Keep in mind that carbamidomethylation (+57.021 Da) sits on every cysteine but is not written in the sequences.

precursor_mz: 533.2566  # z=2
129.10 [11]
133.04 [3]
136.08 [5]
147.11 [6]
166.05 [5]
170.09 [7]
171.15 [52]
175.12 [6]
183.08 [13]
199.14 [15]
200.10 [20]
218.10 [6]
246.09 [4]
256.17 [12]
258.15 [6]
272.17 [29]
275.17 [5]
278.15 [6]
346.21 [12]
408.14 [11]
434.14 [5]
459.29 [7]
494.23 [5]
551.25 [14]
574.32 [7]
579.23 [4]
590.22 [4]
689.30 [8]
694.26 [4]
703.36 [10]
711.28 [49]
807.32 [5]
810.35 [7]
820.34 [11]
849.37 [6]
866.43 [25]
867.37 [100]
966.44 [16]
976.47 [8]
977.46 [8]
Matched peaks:
129.10	y1-H2O+
133.04	Imm-C(cam)
147.11	y1+
171.15	a2+
199.14	b2+
256.17	b3+
278.15	y2+
434.14	internal CGSE
494.23	y4+
551.25	y5+
694.26	y6-NH3+
711.28	y6+
810.35	y7+
867.37	y8+
966.44	y9+
Best hit: VVGVCGSEMK
Match confidence: high
Not ruled out: nothing close
Error: -0.8 ppm
Backbone bonds with an ion: 8 of 9
From protein: Enoyl reductase (ER) domain-containing protein (g.21253, A0A1B6H1I6)
Neutral mass: 1064.499 Da
Residues the ladder does not order: S7-E8
Likely co-fragmented peptide: AQYEDIAQK (2+), giving b2+ 200.10, y2+ 275.17, y3+ 346.21, y4+ 459.29, y5+ 574.32, y6+ 703.36, y7+ 866.43

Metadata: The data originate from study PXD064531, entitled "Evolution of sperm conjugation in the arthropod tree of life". Sample details: organism: Cuerna striata; material: spermatostyles (pooled from several males); extract: SDS-PAGE gel slice, in-gel tryptic digest; fraction: gel slice 4. The protease used was trypsin. Spectra were acquired on Orbitrap Fusion Lumos.